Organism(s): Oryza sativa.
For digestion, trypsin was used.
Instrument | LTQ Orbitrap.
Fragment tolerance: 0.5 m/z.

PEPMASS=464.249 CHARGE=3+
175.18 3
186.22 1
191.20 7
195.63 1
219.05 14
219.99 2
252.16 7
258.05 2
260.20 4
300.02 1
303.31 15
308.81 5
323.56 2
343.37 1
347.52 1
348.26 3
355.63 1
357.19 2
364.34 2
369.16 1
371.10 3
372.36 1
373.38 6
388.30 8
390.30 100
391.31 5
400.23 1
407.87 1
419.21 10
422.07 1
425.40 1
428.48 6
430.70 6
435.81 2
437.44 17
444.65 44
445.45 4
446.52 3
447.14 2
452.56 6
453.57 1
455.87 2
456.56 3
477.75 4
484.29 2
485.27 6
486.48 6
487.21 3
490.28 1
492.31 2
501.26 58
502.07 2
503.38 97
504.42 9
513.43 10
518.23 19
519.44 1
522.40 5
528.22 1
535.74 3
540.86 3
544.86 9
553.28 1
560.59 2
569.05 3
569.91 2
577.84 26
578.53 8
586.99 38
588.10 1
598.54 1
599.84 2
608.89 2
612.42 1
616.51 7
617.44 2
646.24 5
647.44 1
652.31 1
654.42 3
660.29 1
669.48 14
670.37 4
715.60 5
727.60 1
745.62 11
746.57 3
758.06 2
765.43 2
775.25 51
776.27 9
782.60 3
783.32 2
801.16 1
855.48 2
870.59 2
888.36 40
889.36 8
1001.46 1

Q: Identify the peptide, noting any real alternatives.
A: AFEAVQELLSQR (99%)

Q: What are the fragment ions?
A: y1 175.18, a2 191.20, b2 219.05, y2 303.31, b3 348.26, b7^2 388.30, y3 390.30, y3 iso1 391.31, b4 419.21, y7^2 437.44, b8^2 444.65, y4-H2O 485.27, b9^2 501.26, y4 503.38, y4 iso1 504.42, y9-H2O^2 513.43, b5 518.23, y9^2 522.40, b10^2 544.86, y10-H2O^2 577.84, y10^2 586.99, y5 616.51, y5 iso1 617.44, b6 646.24, y6 745.62, y6 iso1 746.57, b7 775.25, b7 iso1 776.27, b8 888.36, b8 iso1 889.36